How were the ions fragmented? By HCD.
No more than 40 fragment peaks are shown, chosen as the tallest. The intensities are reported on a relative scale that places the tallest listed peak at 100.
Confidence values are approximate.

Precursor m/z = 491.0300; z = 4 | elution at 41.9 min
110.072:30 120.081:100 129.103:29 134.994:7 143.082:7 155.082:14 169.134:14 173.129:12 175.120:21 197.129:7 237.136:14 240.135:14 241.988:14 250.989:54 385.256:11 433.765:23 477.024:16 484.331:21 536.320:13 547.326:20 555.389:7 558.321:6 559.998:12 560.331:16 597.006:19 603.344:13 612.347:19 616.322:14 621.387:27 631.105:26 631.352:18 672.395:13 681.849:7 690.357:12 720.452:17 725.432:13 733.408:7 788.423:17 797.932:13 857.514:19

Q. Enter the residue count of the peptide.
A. Number of residues: 18.

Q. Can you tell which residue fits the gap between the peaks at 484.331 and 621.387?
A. The interval measures 137.056 and matches histidine (H), residue mass 137.059.

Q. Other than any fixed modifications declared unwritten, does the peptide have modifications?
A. None to report.

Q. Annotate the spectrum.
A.
175.120: y1 +R
385.256: y3 +LP
484.331: y4 +V
621.387: y5 +H
720.452: y6 +V
857.514: y7 +H
547.326: y9++ +HV
536.320: y14+++
559.998: y15+++ +A
155.082: b2 +GP
110.072: Imm-H
560.331: y15+++ 13C

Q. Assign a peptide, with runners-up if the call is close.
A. GPEAGQTVKHVHVHVLPR, 99%

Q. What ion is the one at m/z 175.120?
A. The annotation at m/z 175.120 is y1, which stands for the last residue (R), charge 1+.

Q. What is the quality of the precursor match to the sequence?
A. Calc. m/z 491.0262, error +7.8 ppm.

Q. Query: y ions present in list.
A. y1, y3, y4, y5, y6, y7, y9, y14 and y15.

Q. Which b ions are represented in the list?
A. b2.